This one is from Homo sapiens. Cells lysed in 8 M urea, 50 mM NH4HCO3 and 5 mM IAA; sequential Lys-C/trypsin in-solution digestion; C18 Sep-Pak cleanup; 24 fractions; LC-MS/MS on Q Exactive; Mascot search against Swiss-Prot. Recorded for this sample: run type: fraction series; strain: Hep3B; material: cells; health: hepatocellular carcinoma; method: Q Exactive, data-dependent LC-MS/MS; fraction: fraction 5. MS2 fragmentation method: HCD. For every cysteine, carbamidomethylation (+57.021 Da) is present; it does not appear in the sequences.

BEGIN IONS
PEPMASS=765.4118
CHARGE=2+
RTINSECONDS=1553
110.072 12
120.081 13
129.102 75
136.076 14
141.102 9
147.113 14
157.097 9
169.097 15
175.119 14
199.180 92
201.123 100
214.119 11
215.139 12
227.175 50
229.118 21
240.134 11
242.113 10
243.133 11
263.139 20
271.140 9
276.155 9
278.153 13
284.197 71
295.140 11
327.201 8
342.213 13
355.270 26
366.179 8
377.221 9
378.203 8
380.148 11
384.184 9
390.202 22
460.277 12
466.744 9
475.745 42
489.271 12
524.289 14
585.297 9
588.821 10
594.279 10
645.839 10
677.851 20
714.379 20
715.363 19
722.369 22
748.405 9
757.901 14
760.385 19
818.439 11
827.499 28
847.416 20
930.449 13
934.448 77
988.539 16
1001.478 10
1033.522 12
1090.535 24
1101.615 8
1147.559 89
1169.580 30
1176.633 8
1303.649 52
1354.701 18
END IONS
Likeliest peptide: IIGVGGVSSGQDALEK
Certainty: 99%
Calculated mass: 1528.8097 Da; Bonds covered: 11 of 15; Protein: Dihydroorotate dehydrogenase (quinone), mitochondrial (DHODH, Q02127); Stretches of unproven order: G10-D12, A13-L14
Fragment annotation: {"147.11": "y1", "276.16": "y2", "460.28": "y4", "760.39": "y7", "847.42": "y8", "934.45": "y9", "1033.52": "y10", "1090.54": "y11", "1147.56": "y12", "1303.65": "y14", "227.18": "b2", "284.20": "b3", "129.10": "y1-H2O", "199.18": "a2", "214.12": "int. GVG", "271.14": "int. GVGG", "327.20": "int. IGVG"}